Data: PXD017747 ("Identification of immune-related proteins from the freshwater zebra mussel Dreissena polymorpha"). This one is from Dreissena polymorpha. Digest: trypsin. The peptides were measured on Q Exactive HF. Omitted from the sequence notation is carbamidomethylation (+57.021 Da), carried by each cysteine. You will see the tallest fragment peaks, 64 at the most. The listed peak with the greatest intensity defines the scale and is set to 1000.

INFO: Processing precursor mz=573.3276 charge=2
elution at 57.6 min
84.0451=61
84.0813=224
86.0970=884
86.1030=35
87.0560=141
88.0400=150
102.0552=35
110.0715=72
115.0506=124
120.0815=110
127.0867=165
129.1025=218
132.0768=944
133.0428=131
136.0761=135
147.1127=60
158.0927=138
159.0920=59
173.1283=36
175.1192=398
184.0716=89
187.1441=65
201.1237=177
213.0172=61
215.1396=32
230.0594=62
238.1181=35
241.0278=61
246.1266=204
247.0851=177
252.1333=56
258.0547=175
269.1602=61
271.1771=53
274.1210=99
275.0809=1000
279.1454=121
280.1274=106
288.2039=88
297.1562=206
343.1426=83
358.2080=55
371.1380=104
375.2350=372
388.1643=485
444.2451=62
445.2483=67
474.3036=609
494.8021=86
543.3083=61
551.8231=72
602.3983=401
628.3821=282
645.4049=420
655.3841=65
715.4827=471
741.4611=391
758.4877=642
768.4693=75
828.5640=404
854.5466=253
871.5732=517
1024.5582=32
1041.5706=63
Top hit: NCLLK(carb)VSIR
Probability correct: 90%
Other possibilities: n/a
Precursor mass error: +1.7 ppm
Taxon: Dreissena polymorpha
Fragment annotation: 175.12 y1, 288.20 y2, 375.24 y3, 474.30 y4, 645.40 y5, 758.49 y6, 871.57 y7, 275.08 b2, 388.16 b3, 158.09 y1-NH3, 271.18 y2-NH3, 358.21 y3-NH3, 628.38 y5-NH3, 741.46 y6-NH3, 854.55 y7-NH3, 258.05 b2-NH3, 371.14 b3-NH3, 87.06 a1, 247.09 a2, 173.13 internal SI-CO, 201.12 internal SI, 246.13 internal CL-CO, 274.12 internal CL, 86.10 immonium L/I, 133.04 immonium C(cam)